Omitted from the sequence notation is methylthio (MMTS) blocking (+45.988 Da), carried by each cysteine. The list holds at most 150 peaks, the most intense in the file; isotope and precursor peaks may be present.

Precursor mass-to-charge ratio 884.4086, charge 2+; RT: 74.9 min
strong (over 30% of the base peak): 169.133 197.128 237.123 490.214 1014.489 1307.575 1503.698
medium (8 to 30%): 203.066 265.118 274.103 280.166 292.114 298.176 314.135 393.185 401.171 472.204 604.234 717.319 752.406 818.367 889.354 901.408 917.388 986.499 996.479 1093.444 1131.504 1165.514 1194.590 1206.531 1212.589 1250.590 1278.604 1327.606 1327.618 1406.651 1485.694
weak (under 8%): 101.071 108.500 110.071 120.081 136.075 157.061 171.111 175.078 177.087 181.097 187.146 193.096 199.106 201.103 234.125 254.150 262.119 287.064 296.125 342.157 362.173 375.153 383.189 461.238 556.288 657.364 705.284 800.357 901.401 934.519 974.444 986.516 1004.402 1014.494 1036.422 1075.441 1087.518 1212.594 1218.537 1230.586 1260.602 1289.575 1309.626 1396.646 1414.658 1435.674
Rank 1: TYPVTIGFHCLPTDSA
Confidence: 99%
PTMs: only the fixed ones
Theoretical neutral mass: 1766.8008 Da
Error: +1.1 ppm
Matched intensity: 61%
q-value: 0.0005
Identified fragments: 177.087 = y2; 292.114 = y3; 490.214 = y5; 889.354 = y8; 1036.422 = y9; 1093.444 = y10; 1206.531 = y11; 1307.575 = y12; 1406.651 = y13; 1503.698 = y14; 265.118 = b2; 362.173 = b3; 461.238 = b4; 1165.514 = b10; 1278.604 = b11; 274.103 = y3-H2O; 375.153 = y4-H2O; 472.204 = y5-H2O; 1075.441 = y10-H2O; 1289.575 = y12-H2O; 1485.694 = y14-H2O; 657.364 = b6-H2O; 237.123 = a2; 169.133 = PV-CO internal; 171.111 = IG internal; 181.097 = PT-H2O internal; 197.128 = PV internal; 199.106 = PT internal; 203.066 = DS internal; 280.166 = PVT-H2O internal; 287.064 = HC internal; 296.125 = PTD-H2O internal; 298.176 = PVT internal; 314.135 = PTD internal; 342.157 = GFH internal; 110.071 = imm. H; 120.081 = imm. F; 136.075 = imm. Y

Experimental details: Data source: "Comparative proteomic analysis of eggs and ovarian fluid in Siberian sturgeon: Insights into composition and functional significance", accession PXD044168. Species: Acipenser baerii. Proteins were digested with trypsin. Tandem mass spectra were obtained on Orbitrap Exploris 480.